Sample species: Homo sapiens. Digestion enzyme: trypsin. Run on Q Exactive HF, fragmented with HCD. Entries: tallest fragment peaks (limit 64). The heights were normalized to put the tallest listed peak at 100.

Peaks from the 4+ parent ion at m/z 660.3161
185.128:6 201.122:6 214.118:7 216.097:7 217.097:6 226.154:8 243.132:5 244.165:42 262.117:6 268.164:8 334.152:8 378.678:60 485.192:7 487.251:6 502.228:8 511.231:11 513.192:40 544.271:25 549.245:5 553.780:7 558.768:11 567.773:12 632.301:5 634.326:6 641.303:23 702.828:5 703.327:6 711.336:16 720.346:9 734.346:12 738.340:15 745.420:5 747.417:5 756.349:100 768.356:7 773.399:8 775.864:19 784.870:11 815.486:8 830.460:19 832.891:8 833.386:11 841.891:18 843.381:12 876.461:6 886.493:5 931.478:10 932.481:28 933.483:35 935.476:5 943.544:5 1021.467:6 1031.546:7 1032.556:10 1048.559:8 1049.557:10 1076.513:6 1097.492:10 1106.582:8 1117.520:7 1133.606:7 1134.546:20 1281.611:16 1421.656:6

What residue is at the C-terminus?
K (lysine).

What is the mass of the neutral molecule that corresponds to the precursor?
2637.235 Da, from (m/z − 1.00728) × 4.

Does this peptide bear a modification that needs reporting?
Yes. Reportable: deamidation on N19.

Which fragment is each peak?
201.122 [internal-SI]; 216.097 [internal-TN]; 226.154 [y2-H2O]; 244.165 [y2]; 262.117 [b2]; 334.152 [internal-FW]; 378.678 [y8²⁺]; 487.251 [y5]; 502.228 [b10-H2O²⁺]; 511.231 [b10²⁺]; 513.192 [internal-PN[+0.9840]GGGE]; 544.271 [y6]; 549.245 [internal-FWTN]; 558.768 [b11-H2O²⁺]; 567.773 [b11²⁺]; 632.301 [b12-H2O²⁺]; 641.303 [b12²⁺]; 734.346 [b13²⁺]; 738.340 [y8-H2O]; 756.349 [y8]; 775.864 [b14-H2O²⁺]; 784.870 [b14²⁺]; 832.891 [b15-H2O²⁺]; 833.386 [b15-H2O²⁺ iso1]; 841.891 [b15²⁺]; 843.381 [y9]; 1117.520 [b11-NH3]; 1134.546 [b11]; 1281.611 [b12]

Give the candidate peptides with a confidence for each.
{"FNGGGHINHSIFWTNLSPN[+0.9840]GGGEPK": 0.98}